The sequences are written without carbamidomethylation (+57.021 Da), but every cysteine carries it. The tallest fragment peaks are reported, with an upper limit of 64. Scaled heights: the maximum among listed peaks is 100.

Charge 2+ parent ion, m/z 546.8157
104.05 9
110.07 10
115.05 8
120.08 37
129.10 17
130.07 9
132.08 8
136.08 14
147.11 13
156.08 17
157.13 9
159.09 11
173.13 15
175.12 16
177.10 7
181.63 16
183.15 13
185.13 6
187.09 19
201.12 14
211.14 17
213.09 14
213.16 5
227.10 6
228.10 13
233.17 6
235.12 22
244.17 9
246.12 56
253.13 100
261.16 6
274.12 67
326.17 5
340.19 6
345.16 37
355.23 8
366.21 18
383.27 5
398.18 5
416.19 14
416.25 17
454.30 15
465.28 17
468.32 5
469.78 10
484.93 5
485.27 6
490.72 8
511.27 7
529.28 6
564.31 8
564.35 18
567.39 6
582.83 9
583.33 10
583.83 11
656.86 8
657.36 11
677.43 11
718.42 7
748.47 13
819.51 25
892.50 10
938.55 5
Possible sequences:
#1 SWAALVVLPH - very high, 99%
PTMs: none
Matched intensity: 55%
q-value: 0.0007
Neutral mass: 1091.617 Da
What each peak is:
* 110.07 = immonium H
* 156.08 = y1
* 157.13 = int(AL-CO)
* 159.09 = immonium W
* 183.15 = int(LP-CO)
* 185.13 = int(AL)
* 211.14 = int(LP)
* 213.16 = int(LV)
* 235.12 = y2-H2O
* 246.12 = a2
* 253.13 = y2
* 274.12 = b2
* 345.16 = b3
* 355.23 = int(AALV)
* 366.21 = y3
* 383.27 = int(ALVV)
* 398.18 = b4-H2O
* 416.19 = b4
* 465.28 = y4
* 511.27 = b5-H2O
* 529.28 = b5
* 564.35 = y5
* 677.43 = y6
* 748.47 = y7
* 819.51 = y8

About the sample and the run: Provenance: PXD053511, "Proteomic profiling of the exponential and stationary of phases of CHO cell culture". Organism of origin: Cricetulus griseus. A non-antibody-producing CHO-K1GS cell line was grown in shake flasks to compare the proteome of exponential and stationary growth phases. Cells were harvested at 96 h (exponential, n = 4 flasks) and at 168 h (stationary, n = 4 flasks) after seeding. The peptides result from digestion with trypsin. Mass spectrometer: Orbitrap Eclipse. Fragmentation method: HCD.